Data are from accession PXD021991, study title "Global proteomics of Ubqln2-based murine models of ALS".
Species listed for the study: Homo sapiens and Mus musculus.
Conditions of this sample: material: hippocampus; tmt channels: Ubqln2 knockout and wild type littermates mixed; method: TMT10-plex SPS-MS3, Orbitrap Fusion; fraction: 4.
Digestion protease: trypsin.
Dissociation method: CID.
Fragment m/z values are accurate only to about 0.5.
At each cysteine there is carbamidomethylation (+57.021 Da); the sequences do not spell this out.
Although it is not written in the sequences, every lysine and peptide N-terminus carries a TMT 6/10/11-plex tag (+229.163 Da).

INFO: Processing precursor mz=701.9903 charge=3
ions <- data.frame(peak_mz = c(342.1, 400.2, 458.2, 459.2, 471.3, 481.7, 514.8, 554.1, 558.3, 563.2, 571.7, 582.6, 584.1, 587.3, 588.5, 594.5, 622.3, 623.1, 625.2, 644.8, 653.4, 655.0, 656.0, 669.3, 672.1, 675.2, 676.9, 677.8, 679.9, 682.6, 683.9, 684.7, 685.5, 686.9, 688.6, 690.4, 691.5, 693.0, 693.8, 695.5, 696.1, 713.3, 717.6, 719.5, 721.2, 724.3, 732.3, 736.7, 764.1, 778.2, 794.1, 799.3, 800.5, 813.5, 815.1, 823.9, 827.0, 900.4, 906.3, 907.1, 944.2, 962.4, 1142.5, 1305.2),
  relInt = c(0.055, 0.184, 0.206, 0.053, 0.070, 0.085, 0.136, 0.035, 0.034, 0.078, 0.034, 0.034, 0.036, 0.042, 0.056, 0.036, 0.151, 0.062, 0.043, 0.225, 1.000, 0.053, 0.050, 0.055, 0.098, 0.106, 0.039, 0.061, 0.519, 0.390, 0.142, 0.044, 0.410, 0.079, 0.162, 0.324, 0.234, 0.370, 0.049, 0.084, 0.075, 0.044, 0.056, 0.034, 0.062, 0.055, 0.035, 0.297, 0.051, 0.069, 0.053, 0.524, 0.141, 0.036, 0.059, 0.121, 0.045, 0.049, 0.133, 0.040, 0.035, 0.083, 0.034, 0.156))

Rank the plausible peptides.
{"EPQENNSNYPDEPWR": 0.99}

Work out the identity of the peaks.
400.2 is y6^2 | 458.2 is y3 | 459.2 is y3 M+1 | 481.7 is y7^2 | 514.8 is b7^2 | 571.7 is b8^2 | 587.3 is y4 | 644.8 is b9-H2O^2 or b9-NH3^2 | 653.4 is b9^2 | 693.0 is b10-H2O^2 | 713.3 is b4 | 799.3 is y6 | 800.5 is y6 M+1 | 823.9 is b12^2 | 962.4 is y7 | 1142.5 is b8